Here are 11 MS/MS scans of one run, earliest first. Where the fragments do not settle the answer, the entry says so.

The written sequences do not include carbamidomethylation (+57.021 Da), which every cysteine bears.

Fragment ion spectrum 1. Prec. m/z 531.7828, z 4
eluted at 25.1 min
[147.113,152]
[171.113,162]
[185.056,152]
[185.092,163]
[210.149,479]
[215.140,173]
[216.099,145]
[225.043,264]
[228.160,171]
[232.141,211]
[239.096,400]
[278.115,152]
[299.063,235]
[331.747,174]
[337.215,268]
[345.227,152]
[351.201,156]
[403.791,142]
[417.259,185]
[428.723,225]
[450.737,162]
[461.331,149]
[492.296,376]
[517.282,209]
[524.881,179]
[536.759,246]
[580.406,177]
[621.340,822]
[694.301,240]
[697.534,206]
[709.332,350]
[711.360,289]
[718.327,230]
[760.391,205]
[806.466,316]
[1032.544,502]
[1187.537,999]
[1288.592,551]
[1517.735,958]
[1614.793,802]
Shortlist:
1. KLYNETTKNPEGKEFIGR - 0.90
Calculated mass: 2123.1011 Da
Matched intensity: 20%
Protein: catechol O-methyltransferase (CAALFM_C704280CA, A0A1D8PRK7)
Protein positions: 199-216
Species: Candida albicans
Order taken from the database: K1-N9, P10-E11, G12-K13, G17-R18
Matched peaks: 232.141 is y2; 345.227 is y3; 492.296 is y4; 621.340 is y5; 806.466 is y7; 1032.544 is y9

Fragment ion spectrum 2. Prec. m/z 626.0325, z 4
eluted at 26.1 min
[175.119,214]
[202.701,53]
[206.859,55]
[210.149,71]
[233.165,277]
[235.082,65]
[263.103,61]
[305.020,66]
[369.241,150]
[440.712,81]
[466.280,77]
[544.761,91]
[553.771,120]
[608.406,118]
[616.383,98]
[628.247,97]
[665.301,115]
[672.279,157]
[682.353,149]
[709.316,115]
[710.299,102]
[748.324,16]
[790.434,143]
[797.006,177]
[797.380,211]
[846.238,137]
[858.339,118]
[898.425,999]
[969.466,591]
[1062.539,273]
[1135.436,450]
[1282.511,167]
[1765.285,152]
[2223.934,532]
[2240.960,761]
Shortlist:
1. LFDDNNQRDYNHATDSEYKR - 0.90
Calculated mass: 2500.1003 Da
Matched intensity: 61%
Protein: Smr domain-containing protein (CAALFM_C206920CA, Q59Z54)
Protein positions: 11-30
Species: Candida albicans
Order taken from the database: L1-F2, D4-N11, S16-E17, Y18-K19
Matched peaks: 175.119 is y1; 233.165 is a2; 263.103 is int(FD); 440.712 is y7-H2O^2; 466.280 is y3; 544.761 is y9-H2O^2; 553.771 is y9^2; 682.353 is y5; 709.316 is y17^3; 797.380 is y6; 898.425 is y7; 969.466 is y8; 2223.934 is y18-NH3; 2240.960 is y18

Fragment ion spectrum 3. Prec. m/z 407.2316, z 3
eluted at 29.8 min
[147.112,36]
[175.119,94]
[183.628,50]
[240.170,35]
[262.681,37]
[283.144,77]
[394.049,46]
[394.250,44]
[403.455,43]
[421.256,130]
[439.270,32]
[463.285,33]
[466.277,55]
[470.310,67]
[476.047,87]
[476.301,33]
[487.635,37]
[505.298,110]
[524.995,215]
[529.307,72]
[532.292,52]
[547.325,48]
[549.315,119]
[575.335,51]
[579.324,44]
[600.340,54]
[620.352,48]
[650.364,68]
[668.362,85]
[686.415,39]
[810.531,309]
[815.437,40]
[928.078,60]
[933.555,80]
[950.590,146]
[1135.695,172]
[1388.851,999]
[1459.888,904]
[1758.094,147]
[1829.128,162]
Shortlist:
1. SKAEIAAQFVR - 0.90
Calculated mass: 1218.6721 Da
Matched intensity: 10%
Protein: NEDD8-activating enzyme E1 catalytic subunit (CAALFM_C600500CA, A0A1D8PPC6)
Protein positions: 94-104
Species: Candida albicans
Order taken from the database: S1-A6, F9-V10
Matched peaks: 175.119 is y1; 421.256 is y3; 532.292 is y4-NH3; 549.315 is y4; 600.340 is b6; 620.352 is y5

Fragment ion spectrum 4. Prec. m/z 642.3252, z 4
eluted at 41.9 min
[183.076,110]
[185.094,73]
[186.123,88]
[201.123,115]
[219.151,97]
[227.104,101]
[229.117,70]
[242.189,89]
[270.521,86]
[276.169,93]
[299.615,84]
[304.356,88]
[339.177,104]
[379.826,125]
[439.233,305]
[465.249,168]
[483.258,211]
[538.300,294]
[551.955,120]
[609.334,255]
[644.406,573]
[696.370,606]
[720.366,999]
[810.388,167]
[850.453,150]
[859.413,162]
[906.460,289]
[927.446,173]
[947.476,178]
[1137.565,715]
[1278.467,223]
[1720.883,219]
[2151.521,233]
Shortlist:
1. LKTLDNFDPEKQPNETSAVYTR - 0.90
Calculated mass: 2565.2711 Da
Matched intensity: 46%
Protein: Uncharacterized protein (EMF1, A0A1D8PQ33)
Protein positions: 50-71
Species: Candida albicans
Order taken from the database: L1-K2, T3-D8, P9-E10, K11-Q12, P13-T16, T21-R22
Matched peaks: 227.104 is int(PE); 242.189 is b2; 276.169 is y2; 439.233 is y3; 465.249 is y12^3; 483.258 is int(PEKQ); 538.300 is y4; 609.334 is y5; 696.370 is y6; 859.413 is y15-NH3^2; 927.446 is b16-NH3^2; 947.476 is b8; 1137.565 is y10

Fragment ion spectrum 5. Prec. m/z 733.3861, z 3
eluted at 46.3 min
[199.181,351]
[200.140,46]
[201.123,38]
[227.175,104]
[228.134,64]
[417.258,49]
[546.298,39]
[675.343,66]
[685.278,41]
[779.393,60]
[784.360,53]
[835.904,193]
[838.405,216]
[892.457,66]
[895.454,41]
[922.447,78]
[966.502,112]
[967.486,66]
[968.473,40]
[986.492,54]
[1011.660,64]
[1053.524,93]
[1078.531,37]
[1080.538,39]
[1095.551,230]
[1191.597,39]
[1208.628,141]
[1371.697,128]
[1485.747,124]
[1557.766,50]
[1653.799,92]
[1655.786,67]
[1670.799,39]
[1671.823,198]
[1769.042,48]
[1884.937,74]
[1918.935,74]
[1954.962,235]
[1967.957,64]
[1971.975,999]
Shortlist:
1. LISTINANYIEKYEENRK - 0.99
Calculated mass: 2197.1379 Da
Matched intensity: 77%
Protein: Large ribosomal subunit protein eL8B (RPL8B, Q5ANA1)
Protein positions: 215-232
Species: Candida albicans
Order taken from the database: N6-A7, N16-K18
Matched peaks: 199.181 is a2; 200.140 is int(IN-CO); 201.123 is int(IS); 227.175 is b2; 228.134 is int(IN); 417.258 is y3; 546.298 is y4; 675.343 is y5; 835.904 is y13^2; 838.405 is y6; 892.457 is y14^2; 966.502 is y7; 986.492 is y16^2; 1078.531 is y8-NH3; 1095.551 is y8; 1191.597 is y9-NH3; 1208.628 is y9; 1371.697 is y10; 1485.747 is y11; 1653.799 is y13-NH3; 1670.799 is y13; 1884.937 is y15; 1954.962 is y16-NH3; 1971.975 is y16

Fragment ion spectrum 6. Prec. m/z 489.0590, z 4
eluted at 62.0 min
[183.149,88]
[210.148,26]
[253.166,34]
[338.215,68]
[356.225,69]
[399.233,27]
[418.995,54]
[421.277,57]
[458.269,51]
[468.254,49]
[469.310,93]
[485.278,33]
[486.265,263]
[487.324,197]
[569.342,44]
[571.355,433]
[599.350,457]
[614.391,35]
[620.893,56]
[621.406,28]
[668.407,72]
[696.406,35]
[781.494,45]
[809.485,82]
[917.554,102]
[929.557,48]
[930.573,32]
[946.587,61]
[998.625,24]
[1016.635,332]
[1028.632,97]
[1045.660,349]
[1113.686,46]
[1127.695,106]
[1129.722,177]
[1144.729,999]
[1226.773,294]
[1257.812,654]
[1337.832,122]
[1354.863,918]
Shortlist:
1. LRESLPLVVFLRNRLK - 0.90
Calculated mass: 1952.2047 Da
Matched intensity: 73%
Order taken from the database: L1-E3, F10-K16
Matched peaks: 253.166 is b2-NH3; 399.233 is b3; 458.269 is a4; 468.254 is b4-H2O; 486.265 is b4; 571.355 is a5; 599.350 is b5; 620.893 is y10-NH3^2; 668.407 is a6; 696.406 is b6; 781.494 is a7; 809.485 is b7; 929.557 is y7-NH3; 946.587 is y7; 1028.632 is y8-NH3; 1045.660 is y8; 1127.695 is y9-NH3; 1144.729 is y9; 1257.812 is y10; 1337.832 is y11-NH3; 1354.863 is y11

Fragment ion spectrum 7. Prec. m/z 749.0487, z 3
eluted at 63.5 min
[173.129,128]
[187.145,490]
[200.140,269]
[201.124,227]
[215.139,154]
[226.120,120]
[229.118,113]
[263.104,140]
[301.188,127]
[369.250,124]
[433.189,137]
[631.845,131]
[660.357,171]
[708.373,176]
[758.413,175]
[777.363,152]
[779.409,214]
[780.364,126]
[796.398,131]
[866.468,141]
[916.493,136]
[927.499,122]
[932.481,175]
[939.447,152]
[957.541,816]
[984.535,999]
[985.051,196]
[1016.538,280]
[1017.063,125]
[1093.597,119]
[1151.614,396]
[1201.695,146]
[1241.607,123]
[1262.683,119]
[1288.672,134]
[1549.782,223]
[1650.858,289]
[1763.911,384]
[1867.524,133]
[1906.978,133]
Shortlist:
1. DGIEHDIKTIAICAGSGGGVFK - 0.60
Matched peaks: 708.373 is y8; 779.409 is y9; 780.364 is b7; 939.447 is y10; 1288.672 is b12-H2O

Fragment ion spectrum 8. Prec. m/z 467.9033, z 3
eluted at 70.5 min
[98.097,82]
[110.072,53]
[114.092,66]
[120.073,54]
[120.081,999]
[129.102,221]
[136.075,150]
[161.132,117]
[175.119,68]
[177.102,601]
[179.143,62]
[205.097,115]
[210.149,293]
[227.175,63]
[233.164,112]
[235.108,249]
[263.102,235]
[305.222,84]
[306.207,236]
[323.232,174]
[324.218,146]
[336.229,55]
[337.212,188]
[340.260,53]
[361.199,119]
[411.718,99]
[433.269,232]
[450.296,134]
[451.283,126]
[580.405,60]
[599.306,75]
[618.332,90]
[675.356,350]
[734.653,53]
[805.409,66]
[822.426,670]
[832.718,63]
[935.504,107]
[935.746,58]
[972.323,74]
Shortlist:
1. GFDFLFGKEWR - 0.99
Calculated mass: 1400.6877 Da
Matched intensity: 55%
Protein: Translation elongation factor EF1B gamma (CAM1, A0A1D8PKC3)
Protein positions: 164-174
Species: Candida albicans
Order taken from the database: G1-F2, D3-F4, K8-E9
Matched peaks: 120.081 is imm(F); 175.119 is y1; 177.102 is a2; 205.097 is b2; 235.108 is int(FD-CO); 263.102 is int(FD); 361.199 is y2; 411.718 is y6^2; 599.306 is y9^2; 618.332 is y4; 675.356 is y5; 822.426 is y6; 935.504 is y7

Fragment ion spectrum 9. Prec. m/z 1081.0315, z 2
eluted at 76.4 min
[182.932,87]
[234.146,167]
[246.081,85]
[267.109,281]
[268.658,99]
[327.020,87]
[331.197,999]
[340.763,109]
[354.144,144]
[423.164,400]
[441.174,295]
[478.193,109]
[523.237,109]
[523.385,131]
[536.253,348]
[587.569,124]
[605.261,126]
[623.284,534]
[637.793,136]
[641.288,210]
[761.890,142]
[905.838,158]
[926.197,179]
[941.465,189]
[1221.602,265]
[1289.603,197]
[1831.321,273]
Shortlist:
1. (+42.01)-SHSSLSWLSNFNVETVPSK - 0.90
Calculated mass: 2160.0487 Da
Matched intensity: 61%
Protein: Pyruvate kinase (CDC19, P46614)
Protein positions: 2-20
Species: Candida albicans
Order taken from the database: S1-H2, L5-S6, W7-L8, S9-V16, S18-K19
Matched peaks: 234.146 is y2; 267.109 is b2; 331.197 is y3; 354.144 is b3; 423.164 is b4-H2O; 441.174 is b4; 536.253 is b5-H2O; 623.284 is b6-H2O; 641.288 is b6; 1221.602 is y11

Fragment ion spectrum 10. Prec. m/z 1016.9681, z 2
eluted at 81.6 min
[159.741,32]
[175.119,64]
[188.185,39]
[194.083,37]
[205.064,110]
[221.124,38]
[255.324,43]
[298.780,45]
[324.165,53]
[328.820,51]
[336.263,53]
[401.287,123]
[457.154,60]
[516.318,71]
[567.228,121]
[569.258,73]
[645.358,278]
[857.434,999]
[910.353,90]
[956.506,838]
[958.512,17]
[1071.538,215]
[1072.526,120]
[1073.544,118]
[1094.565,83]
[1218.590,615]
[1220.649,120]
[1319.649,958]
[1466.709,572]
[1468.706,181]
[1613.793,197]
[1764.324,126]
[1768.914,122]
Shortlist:
1. M(+15.99)GTNFFTFDVPDEDLLR - 0.99
Calculated mass: 2031.9248 Da
Matched intensity: 78%
Protein: Hmx1p (HMX1, Q5AB97)
Protein positions: 190-206
Species: Candida albicans
Order taken from the database: M1-G2, T3-N4, P11-D12
Matched peaks: 175.119 is y1; 205.064 is b2; 401.287 is y3; 457.154 is int(PDED); 516.318 is y4; 567.228 is b5; 645.358 is y5; 857.434 is y7; 956.506 is y8; 1071.538 is y9; 1218.590 is y10; 1319.649 is y11; 1466.709 is y12; 1613.793 is y13

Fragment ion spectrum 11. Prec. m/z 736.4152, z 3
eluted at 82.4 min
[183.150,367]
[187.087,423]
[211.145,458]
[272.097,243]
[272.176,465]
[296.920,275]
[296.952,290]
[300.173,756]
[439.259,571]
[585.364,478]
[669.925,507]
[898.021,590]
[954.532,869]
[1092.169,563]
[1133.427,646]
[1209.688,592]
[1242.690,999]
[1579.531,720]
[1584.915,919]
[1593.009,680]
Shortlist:
1. LWNPLIDILAKEDTPVELK - 0.60
Matched peaks: 272.176 is a2; 300.173 is b2; 585.364 is y5; 954.532 is y17^2; 1242.690 is y11

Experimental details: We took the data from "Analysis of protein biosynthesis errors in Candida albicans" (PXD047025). Sample origin: Candida albicans. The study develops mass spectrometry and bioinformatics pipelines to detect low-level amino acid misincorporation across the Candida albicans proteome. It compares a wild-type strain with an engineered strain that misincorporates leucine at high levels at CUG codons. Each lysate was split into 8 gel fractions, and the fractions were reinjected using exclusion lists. Recorded for this sample: strain: T0; genotype: wild type; material: cells; medium: YPD; time: exponential phase (OD 1.0-1.5). Peptides were generated by digestion with trypsin. What were the spectra measured on? Q Exactive.